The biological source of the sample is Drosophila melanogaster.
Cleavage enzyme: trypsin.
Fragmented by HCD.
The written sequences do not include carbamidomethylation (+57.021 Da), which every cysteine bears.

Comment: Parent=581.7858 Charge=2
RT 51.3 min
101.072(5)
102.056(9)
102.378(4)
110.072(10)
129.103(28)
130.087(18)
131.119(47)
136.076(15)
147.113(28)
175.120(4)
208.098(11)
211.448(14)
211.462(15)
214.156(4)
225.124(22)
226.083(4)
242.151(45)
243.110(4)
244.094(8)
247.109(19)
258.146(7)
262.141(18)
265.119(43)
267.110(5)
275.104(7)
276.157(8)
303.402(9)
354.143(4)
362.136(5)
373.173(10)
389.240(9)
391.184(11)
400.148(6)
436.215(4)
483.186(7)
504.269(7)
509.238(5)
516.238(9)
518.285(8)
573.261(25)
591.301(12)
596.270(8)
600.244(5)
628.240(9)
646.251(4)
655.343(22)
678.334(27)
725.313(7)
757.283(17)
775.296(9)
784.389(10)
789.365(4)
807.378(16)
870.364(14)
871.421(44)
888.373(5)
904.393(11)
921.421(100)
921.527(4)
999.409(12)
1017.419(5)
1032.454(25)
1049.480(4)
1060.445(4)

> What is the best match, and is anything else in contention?
1) LQNESSLEDK 99%

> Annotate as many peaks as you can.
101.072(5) [immonium Q]
102.056(9) [immonium E]
102.378(4) [unknown]
110.072(10) [unknown]
129.103(28) [y1-H2O]
130.087(18) [y1-NH3]
131.119(47) [unknown]
136.076(15) [unknown]
147.113(28) [y1]
175.120(4) [unknown]
208.098(11) [unknown]
211.448(14) [unknown]
211.462(15) [unknown]
214.156(4) [a2]
225.124(22) [b2-NH3]
226.083(4) [internal NE-H2O]
242.151(45) [b2]
243.110(4) [internal QN]
244.094(8) [internal NE]
247.109(19) [unknown]
258.146(7) [unknown]
262.141(18) [y2]
265.119(43) [unknown]
267.110(5) [unknown]
275.104(7) [unknown]
276.157(8) [unknown]
303.402(9) [unknown]
354.143(4) [unknown]
362.136(5) [unknown]
373.173(10) [y3-H2O]
389.240(9) [unknown]
391.184(11) [y3]
400.148(6) [unknown]
436.215(4) [unknown]
483.186(7) [unknown]
504.269(7) [y4]
509.238(5) [unknown]
516.238(9) [y9-H2O²⁺]
518.285(8) [unknown]
573.261(25) [unknown]
591.301(12) [y5]
596.270(8) [unknown]
600.244(5) [unknown]
628.240(9) [unknown]
646.251(4) [unknown]
655.343(22) [unknown]
678.334(27) [y6]
725.313(7) [unknown]
757.283(17) [unknown]
775.296(9) [unknown]
784.389(10) [unknown]
789.365(4) [y7-H2O]
807.378(16) [y7]
870.364(14) [unknown]
871.421(44) [unknown]
888.373(5) [unknown]
904.393(11) [y8-NH3]
921.421(100) [y8]
921.527(4) [unknown]
999.409(12) [unknown]
1017.419(5) [unknown]
1032.454(25) [y9-NH3]
1049.480(4) [y9]
1060.445(4) [unknown]
Likely also present: EYSEHELEK (2+, m/z 582.27): y2 276.16, y3 389.24, y4 518.29, b5 646.25, y5 655.34, b6 775.30, y6 784.39, y7 871.42, b7 888.37, b8 1017.42